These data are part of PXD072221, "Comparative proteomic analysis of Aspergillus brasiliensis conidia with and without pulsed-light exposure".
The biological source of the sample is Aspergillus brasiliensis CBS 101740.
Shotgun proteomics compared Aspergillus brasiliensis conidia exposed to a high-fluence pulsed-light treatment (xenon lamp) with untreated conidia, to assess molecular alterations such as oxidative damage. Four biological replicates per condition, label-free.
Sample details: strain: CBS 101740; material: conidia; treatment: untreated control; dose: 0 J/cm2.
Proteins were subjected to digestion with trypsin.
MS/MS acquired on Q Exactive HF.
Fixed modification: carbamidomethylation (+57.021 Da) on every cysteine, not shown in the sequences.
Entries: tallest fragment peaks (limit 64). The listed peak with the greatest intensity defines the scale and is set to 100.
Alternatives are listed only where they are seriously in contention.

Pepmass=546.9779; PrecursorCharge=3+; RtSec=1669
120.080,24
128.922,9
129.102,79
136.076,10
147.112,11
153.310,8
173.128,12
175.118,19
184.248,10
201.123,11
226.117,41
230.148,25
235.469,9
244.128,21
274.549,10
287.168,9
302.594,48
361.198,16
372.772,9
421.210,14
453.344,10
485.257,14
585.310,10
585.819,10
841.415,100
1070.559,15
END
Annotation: 173.128 internal VT-CO | 175.118 y1 | 201.123 internal VT | 226.117 b3-H2O | 230.148 internal TK | 244.128 b3 | 421.210 y7²⁺ | 485.257 y8²⁺ | 585.310 y10²⁺ | 841.415 y7 | 1070.559 y9
Peptide: GSVLIVTKPDQTQPR
Estimated confidence: 90%
PTMs: none; Chemical formula: C71H123N21O23; Theoretical neutral mass: 1637.9101 Da; Share of listed intensity explained: 51%; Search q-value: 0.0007; Protein match: PhoD-like phosphatase domain-containing protein (ASPBRDRAFT_54107, A0A1L9UR14); Position in protein: 47-61; Precursor neutral mass: 1637.912 Da; Residues the ladder does not order: G1-V3, P9-P14